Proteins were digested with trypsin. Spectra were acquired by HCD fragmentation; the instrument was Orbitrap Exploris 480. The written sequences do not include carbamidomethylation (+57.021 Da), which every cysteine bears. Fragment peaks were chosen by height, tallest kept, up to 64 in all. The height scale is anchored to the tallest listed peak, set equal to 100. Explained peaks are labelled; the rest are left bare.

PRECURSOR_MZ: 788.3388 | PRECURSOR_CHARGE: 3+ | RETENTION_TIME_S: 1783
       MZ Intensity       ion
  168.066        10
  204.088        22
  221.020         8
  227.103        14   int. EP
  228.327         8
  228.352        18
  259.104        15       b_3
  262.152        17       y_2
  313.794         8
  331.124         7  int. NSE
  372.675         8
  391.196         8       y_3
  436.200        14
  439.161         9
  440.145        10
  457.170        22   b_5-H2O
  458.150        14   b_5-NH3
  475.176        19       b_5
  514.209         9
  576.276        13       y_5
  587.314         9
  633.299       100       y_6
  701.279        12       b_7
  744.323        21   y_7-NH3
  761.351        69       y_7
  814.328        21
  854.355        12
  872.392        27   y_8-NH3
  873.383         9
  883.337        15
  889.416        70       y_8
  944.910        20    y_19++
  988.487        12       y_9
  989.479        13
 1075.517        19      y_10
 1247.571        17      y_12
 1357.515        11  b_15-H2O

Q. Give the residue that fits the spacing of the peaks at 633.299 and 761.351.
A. A gap of 128.052 fits glutamine (Q), residue mass 128.059.

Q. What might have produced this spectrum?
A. SGNSEPESAEGAGDSVQQGGQESR - high

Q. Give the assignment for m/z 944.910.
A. m/z 944.910 is due to y_19++, that is, the last 19 residues (PESAEGAGDSVQQGGQESR), charge 2+.

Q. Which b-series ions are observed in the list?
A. b3, b5 and b7.